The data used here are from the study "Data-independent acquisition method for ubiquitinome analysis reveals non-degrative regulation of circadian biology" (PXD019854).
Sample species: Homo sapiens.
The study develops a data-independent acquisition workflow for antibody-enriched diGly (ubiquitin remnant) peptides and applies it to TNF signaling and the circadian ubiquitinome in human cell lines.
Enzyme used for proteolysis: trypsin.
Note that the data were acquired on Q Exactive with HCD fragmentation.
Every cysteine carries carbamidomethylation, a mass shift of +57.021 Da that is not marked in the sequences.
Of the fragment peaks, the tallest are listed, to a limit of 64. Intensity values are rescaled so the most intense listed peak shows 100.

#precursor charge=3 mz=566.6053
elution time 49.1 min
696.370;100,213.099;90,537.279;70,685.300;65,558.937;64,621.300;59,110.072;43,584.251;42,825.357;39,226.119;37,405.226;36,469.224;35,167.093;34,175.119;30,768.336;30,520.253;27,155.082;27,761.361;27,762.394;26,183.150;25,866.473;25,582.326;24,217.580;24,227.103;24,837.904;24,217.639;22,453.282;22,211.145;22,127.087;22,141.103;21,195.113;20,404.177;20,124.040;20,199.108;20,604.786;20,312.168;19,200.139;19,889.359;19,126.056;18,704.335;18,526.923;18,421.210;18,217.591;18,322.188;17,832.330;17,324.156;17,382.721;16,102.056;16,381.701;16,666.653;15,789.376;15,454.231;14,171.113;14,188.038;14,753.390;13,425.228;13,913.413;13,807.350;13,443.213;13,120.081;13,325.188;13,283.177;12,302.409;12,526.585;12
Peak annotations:
- 102.06: imm E
- 120.08: imm F
- 175.12: y1
- 322.19: y2
- 405.23: b6²⁺
- 425.23: b7-NH3²⁺
- 453.28: b3
- 454.23: int(PLEN)
- 469.22: y3
- 520.25: y4-CH4SO
- 582.33: b4
- 584.25: y4
- 621.30: y5-CH4SO
- 685.30: y5
- 696.37: b5
- 768.34: y6-CH4SO
- 825.36: y7-CH4SO
- 832.33: y6
- 866.47: b7
- 889.36: y7
Putative IDs:
  K[+114.0429]PLENLGM[+15.9949]TDM[+15.9949]FR (prob. 99%)
Formula: C71H116N20O24S2
Monoisotopic mass: 1696.7913 Da
Backbone bonds with an ion: 10 of 12
Protein match: Plasminogen activator inhibitor 1 (SERPINE1, P05121)
Protein's organism: Homo sapiens
Measured neutral mass: 1696.794 Da
Order taken from the database: K1-L3